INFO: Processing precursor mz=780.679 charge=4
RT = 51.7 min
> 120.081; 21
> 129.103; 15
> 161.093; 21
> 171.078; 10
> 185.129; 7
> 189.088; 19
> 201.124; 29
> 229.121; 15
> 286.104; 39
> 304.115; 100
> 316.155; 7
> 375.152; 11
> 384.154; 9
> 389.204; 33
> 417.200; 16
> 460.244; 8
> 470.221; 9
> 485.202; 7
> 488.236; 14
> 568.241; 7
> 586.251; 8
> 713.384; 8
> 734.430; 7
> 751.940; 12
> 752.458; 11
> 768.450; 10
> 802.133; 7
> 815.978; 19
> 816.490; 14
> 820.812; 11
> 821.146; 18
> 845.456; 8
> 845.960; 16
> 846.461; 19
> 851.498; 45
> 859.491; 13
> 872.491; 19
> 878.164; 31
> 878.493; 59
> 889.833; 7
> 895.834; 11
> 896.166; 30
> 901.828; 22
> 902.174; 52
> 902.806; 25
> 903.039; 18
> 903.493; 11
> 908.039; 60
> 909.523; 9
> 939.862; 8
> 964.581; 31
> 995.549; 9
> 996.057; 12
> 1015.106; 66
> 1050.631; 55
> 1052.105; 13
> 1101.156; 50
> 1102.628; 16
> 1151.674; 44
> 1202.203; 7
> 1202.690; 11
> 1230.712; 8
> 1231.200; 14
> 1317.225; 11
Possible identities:
1) TSDIAGDGTTTATILAQAIYREGVKLVAAGR	confident
Intensity explained: 68% | Bond coverage: 17 of 30 | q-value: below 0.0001 | Species: Nitratidesulfovibrio vulgaris | Measured neutral mass: 3118.687 Da | Stretches of unproven order: T1-S2, G6-D7, A18-K25, L26-A28, A29-R31
Fragment matches:
ion	m/z
y14++	751.940
y15++	815.978
y16++	851.498
y17++	908.039
y18++	964.581
y19++	1015.106
y20++	1050.631
y21++	1101.156
y21+++	734.430
y22++	1151.674
y23++	1202.203
y24++	1230.712
y24+++	820.812
y26+++	878.164
y27+++	901.828
b2	189.088
b3	304.115
b4	417.200
b5	488.236
b25+++	845.456
b28+++	939.862
b2-H2O	171.078
b3-H2O	286.104
b5-H2O	470.221
a2	161.093
a4	389.204
a5	460.244
internal-IA	185.129
internal-DI-CO	201.124
internal-DI	229.121
internal-SDI	316.155
internal-DGTT	375.152
y24+++ isotope	821.146
y26+++ isotope	878.493

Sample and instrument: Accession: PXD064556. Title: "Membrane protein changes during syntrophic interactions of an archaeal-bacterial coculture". Organisms in this study: Nitratidesulfovibrio vulgaris str. Hildenborough and Methanococcus maripaludis S2. Sample details: material: whole cells; medium: CCMA medium, anaerobic, 37 °C; time: stationary phase. Proteolysis was carried out with trypsin. How were the spectra acquired? On Orbitrap Exploris 480, using HCD.